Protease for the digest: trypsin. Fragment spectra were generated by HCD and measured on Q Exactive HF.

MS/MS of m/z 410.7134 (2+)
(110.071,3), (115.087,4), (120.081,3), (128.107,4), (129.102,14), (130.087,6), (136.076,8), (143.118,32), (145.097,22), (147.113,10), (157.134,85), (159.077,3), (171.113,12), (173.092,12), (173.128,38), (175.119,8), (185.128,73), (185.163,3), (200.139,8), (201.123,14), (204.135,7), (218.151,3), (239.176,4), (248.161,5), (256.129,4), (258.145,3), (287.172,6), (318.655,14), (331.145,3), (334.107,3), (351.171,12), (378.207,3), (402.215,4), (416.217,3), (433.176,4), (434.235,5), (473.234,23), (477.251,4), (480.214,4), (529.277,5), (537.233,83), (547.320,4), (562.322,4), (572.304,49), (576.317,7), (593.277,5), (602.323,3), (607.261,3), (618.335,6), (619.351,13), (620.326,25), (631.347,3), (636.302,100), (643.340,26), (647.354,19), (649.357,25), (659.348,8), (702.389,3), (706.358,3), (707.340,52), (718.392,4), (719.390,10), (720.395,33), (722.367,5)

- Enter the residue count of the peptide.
  8 residues in total.

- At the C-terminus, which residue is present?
  Lysine, i.e. K.

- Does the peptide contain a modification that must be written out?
  Yes, it carries oxidation on M6.

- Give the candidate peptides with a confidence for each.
  LAVGEM(+15.99)GK, secure

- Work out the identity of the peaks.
  129.10 → y1-H2O
130.09 → y1-NH3
143.12 → int. AV-CO
147.11 → y1
157.13 → a2
171.11 → int. AV
185.13 → b2
204.14 → y2
287.17 → y3-CH4SO
318.66 → y6++
334.11 → int. GEM(+15.99)
351.17 → y3
416.22 → y4-CH4SO
433.18 → int. VGEM(+15.99)
473.23 → y5-CH4SO
480.21 → y4
537.23 → y5
572.30 → y6-CH4SO
636.30 → y6
643.34 → y7-CH4SO
707.34 → y7
Probably mixed in: TAAVC(+57.02)VAK [z=2] - b2 173.09, y2 218.15, y4 477.25, y5 576.32, y6 647.35, y7 718.39